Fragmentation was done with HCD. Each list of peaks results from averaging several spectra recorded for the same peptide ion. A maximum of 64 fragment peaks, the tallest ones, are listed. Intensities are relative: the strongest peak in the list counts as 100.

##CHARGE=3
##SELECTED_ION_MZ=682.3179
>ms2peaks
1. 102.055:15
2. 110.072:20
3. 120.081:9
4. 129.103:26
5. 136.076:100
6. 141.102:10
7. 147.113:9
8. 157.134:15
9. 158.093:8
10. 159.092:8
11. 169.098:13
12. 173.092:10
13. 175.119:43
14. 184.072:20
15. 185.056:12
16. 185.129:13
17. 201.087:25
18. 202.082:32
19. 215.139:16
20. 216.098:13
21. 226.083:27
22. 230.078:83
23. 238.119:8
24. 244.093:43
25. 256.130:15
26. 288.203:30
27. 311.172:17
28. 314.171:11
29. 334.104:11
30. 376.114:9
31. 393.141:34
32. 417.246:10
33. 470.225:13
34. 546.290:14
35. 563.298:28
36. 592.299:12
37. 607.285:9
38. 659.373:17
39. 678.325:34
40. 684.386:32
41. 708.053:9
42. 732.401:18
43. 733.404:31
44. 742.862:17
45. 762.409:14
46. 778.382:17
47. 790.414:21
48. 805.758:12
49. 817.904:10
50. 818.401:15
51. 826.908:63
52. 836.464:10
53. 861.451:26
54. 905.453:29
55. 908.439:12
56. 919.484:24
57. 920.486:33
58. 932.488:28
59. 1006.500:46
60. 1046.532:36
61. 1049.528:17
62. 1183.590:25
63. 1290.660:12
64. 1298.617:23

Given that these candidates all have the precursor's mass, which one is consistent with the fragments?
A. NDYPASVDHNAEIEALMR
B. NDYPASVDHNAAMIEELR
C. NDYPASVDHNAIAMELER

Select B (NDYPASVDHNAAMIEELR).

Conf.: high, 99%
Fragment annotation: {"175.119": "y1 +R", "288.203": "y2 +L", "417.246": "y3 +E", "546.290": "y4 +E", "659.373": "y5 +I", "790.414": "y6 +M", "861.451": "y7 +A", "932.488": "y8 +A", "1046.532": "y9 +N", "1183.590": "y10 +H", "592.299": "y10(2+)", "1298.617": "y11 +D", "742.862": "y13(2+) +SV", "778.382": "y14(2+) +A", "826.908": "y15(2+) +P", "908.439": "y16(2+) +Y", "230.078": "b2 +ND", "393.141": "b3 +Y", "158.093": "y1-17", "817.904": "y15-18(2+)", "818.401": "y15-17(2+)", "376.114": "b3-17", "202.082": "a2", "141.102": "internal PA-28", "169.098": "internal PA", "238.119": "internal PAS-18", "256.130": "internal PAS", "470.225": "internal PASVD", "607.285": "internal PASVDH", "102.055": "immonium E", "110.072": "immonium H", "136.076": "immonium Y"}